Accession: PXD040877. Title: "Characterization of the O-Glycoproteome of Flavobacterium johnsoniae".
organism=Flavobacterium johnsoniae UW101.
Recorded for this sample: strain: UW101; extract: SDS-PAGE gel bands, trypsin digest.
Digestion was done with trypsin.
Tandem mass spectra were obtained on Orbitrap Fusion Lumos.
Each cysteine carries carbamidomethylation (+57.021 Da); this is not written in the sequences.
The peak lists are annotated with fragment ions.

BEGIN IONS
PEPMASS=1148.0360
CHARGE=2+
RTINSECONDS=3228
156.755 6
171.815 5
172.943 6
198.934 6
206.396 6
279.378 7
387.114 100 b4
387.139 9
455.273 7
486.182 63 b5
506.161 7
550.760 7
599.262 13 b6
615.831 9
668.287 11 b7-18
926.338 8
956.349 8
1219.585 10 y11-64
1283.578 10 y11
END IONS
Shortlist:
1) (+42.01)-DGGDVISLVNPDDYEGM(+15.99)TVLK 0.35